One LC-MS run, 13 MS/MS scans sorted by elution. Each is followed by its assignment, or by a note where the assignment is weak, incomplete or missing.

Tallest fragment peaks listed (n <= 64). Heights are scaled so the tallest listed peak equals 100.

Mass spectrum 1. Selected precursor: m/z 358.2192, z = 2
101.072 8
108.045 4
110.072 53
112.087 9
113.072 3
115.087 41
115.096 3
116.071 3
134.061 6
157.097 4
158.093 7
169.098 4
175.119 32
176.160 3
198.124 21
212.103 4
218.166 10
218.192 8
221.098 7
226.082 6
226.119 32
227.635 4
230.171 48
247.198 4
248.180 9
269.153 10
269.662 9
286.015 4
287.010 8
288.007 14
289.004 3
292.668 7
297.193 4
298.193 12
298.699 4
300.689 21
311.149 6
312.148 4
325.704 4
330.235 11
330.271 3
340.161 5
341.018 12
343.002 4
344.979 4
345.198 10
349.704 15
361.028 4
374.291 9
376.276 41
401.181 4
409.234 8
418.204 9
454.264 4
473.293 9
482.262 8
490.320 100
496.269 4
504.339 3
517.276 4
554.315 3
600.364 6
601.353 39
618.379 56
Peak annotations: nothing assigned
Best match: not identified
Neutral mass: 714.424 Da

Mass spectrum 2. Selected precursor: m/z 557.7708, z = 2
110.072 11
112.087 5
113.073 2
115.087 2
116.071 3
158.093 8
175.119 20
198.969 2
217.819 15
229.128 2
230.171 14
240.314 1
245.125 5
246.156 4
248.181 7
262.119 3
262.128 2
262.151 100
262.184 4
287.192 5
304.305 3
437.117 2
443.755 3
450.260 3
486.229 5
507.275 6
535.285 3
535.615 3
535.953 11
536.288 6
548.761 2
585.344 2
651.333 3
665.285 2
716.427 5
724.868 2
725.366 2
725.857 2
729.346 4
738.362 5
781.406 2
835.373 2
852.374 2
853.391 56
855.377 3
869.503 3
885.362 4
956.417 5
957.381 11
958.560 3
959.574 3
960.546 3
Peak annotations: y1 = 175.119; y2 = 262.151; y7 = 665.285; b1 = 287.192; b2 = 450.260; b3 = 507.275; b5 = 651.333; b6 = 738.362; b7 = 853.391; y1-NH3 = 158.093; y2-NH3 = 245.125; b7-H2O = 835.373; precursor-H2O(2+) = 548.761; R-NH3 immonium = 112.087; cleaved tag = 230.171
Best match: [TMT6plex]-GYGGSSDSR
Reliability: 90%
Modified residues: a TMT 6/10/11-plex tag on the N-terminus; Neutral mass: 1113.527 Da

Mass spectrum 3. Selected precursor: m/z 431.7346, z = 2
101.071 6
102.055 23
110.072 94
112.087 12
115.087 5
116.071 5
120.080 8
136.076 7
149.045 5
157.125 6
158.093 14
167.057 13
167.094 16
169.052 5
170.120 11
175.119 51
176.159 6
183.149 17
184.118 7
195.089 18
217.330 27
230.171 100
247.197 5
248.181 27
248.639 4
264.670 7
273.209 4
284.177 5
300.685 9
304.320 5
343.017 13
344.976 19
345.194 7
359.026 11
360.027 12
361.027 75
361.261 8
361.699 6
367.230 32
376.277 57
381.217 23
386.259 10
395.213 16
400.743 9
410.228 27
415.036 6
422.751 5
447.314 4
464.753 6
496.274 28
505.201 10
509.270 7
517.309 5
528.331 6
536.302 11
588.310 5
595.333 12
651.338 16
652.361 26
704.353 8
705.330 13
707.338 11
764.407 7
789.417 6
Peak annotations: nothing assigned
Best match: no reliable match
Neutral mass: 861.455 Da

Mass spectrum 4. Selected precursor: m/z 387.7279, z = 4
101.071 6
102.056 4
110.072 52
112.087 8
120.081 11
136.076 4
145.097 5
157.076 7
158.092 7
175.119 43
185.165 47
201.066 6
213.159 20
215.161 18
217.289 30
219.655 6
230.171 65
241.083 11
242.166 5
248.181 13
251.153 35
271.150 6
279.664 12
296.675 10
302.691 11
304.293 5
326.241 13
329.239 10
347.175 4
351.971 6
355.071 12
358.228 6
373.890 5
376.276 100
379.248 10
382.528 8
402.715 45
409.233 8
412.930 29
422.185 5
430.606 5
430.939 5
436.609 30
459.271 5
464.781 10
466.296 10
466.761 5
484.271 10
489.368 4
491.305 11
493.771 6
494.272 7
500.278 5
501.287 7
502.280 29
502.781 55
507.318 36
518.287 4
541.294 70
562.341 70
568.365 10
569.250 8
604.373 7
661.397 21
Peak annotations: nothing assigned
Best match: none found
Neutral mass: 1546.882 Da

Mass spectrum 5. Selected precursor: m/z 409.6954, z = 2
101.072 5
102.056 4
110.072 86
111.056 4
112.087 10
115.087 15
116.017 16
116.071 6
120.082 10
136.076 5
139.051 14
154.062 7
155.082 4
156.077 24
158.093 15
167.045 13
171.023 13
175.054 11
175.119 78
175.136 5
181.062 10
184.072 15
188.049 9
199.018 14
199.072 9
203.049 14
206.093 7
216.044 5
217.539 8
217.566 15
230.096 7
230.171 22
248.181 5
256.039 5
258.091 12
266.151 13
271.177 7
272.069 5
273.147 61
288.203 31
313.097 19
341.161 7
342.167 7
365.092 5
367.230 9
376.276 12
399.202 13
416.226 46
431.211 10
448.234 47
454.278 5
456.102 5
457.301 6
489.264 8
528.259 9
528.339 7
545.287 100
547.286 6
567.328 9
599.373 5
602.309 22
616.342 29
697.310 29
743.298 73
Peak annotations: y1 = 175.119; y4 = 416.226; y6 = 616.342; b1 = 203.049; y1-NH3 = 158.093; y4-NH3 = 399.202; b2-H2O = 272.069; a1 = 175.054; R-NH3 immonium = 112.087
Best match: [Acetyl]-C[Carbamidomethyl]SLPGSR
Reliability: 30%
Neutral mass: 817.376 Da

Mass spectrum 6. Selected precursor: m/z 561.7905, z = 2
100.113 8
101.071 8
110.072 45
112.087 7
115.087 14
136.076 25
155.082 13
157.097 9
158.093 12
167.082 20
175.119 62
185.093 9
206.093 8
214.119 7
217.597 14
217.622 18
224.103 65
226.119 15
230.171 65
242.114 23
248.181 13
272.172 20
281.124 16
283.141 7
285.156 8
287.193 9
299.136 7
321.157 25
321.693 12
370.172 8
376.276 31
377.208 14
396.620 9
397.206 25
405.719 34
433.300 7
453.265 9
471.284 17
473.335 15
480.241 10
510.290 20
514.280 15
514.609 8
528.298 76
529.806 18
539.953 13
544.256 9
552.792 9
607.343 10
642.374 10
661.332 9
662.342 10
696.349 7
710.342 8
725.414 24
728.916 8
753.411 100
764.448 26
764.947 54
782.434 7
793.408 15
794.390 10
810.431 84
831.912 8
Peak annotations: nothing assigned
Best match: unidentified
Neutral mass: 1121.566 Da

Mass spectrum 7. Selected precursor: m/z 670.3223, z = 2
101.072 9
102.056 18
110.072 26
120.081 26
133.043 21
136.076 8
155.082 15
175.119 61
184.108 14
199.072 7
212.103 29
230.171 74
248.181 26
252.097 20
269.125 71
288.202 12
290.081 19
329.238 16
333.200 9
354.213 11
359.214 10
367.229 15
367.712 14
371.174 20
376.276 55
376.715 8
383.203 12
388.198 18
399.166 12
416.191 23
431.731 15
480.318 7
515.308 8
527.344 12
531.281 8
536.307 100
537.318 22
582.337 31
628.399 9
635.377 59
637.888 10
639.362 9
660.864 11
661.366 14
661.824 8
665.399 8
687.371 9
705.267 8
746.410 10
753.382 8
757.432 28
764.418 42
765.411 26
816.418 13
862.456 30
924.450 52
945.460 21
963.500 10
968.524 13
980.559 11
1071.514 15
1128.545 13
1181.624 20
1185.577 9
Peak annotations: nothing assigned
Best match: no confident match
Neutral mass: 1338.630 Da

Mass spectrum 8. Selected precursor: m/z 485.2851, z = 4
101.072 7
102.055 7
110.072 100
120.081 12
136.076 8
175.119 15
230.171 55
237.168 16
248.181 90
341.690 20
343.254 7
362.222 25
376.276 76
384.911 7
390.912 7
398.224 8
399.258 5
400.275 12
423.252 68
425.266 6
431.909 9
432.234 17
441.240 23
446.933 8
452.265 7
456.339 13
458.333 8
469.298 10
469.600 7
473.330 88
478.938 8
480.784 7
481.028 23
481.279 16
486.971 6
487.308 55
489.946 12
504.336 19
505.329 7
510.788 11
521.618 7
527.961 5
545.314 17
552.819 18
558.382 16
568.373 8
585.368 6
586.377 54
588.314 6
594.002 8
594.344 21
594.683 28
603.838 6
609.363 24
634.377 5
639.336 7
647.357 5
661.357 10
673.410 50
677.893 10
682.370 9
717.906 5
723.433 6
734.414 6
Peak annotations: nothing assigned
Best match: no reliable match
Neutral mass: 1937.111 Da

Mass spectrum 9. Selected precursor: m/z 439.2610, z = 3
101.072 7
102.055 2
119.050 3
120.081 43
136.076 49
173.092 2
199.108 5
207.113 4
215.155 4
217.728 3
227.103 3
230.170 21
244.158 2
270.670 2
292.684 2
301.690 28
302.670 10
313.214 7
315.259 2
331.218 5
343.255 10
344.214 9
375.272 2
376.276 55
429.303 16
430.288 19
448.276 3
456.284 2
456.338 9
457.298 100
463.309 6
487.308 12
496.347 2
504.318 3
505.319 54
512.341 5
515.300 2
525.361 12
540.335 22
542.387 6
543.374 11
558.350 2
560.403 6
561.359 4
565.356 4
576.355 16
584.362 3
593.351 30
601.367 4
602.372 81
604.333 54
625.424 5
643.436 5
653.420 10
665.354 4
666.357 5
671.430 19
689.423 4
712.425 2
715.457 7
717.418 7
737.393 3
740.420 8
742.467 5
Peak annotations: y1 = 376.276; y2 = 505.319; y3 = 576.355; b1 = 331.218; b2 = 430.288; b3 = 593.351; b4 = 740.420; y2-H2O = 487.308; y2-H2O(2+) = 244.158; y3-H2O = 558.350; a3 = 565.356; a4 = 712.425; E immonium = 102.055; F immonium = 120.081; Y immonium = 136.076; cleaved tag = 230.170
Best match: [TMT6plex]-TVYFAEK[TMT6plex]
Reliability: 90%
Modified residues: a TMT 6/10/11-plex tag on the N-terminus and a TMT 6/10/11-plex tag on K7; Neutral mass: 1314.761 Da

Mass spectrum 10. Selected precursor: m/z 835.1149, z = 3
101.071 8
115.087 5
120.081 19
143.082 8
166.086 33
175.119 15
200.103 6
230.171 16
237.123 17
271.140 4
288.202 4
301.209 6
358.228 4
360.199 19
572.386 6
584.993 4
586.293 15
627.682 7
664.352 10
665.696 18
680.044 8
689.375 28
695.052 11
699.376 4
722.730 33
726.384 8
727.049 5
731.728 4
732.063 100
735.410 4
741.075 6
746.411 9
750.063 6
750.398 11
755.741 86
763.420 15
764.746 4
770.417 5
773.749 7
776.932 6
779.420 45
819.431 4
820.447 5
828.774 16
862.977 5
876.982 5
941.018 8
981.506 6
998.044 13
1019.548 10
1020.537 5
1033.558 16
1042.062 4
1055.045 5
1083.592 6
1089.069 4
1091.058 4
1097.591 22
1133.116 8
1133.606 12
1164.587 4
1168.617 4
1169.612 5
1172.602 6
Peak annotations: nothing assigned
Best match: no confident match
Neutral mass: 2502.323 Da

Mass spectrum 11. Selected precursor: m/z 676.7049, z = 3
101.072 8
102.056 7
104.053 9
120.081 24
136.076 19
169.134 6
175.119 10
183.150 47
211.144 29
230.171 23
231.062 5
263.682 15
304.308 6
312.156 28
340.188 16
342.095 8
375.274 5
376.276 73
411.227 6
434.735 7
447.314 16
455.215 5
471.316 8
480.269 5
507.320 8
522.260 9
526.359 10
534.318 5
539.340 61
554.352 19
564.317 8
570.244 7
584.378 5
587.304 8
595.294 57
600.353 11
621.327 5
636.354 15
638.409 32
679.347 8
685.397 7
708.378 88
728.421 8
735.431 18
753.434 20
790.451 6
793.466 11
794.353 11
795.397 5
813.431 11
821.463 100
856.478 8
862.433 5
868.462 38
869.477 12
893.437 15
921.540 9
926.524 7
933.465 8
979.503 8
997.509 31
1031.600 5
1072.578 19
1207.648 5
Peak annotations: nothing assigned
Best match: no peptide assigned
Neutral mass: 2027.093 Da

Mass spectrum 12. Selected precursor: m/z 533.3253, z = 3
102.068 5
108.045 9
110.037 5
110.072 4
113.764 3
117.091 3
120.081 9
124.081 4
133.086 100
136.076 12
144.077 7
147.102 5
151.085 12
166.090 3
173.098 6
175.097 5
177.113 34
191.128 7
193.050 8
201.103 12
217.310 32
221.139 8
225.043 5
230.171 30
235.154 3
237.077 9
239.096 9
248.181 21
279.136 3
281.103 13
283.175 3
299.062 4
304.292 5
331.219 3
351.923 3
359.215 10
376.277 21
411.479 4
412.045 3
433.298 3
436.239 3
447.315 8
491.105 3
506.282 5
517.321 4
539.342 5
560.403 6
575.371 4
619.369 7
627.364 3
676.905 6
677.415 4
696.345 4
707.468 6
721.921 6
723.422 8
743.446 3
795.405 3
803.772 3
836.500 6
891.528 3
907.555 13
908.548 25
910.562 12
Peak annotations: nothing assigned
Best match: not identified
Neutral mass: 1596.954 Da

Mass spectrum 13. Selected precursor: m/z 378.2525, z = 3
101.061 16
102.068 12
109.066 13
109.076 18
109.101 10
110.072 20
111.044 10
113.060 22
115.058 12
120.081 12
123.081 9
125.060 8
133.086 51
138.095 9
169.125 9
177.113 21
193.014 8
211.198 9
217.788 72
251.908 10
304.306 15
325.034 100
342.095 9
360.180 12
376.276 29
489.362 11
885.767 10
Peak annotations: nothing assigned
Best match: not identified
Neutral mass: 1131.736 Da

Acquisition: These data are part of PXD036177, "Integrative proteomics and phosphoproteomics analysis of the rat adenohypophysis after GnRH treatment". The specimen is from Rattus norvegicus. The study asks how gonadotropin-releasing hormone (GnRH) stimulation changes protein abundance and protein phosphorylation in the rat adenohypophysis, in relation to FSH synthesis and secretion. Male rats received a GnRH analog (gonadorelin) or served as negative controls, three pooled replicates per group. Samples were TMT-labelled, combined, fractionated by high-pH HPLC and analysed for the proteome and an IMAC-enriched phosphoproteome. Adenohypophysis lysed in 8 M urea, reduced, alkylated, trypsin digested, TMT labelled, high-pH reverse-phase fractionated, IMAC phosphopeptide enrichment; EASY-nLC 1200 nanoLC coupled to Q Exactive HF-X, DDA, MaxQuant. Sample details: material: adenohypophysis; multiplexed conditions: negative control and GnRH (gonadorelin) treated. enzyme=trypsin. The fragmentation method was HCD.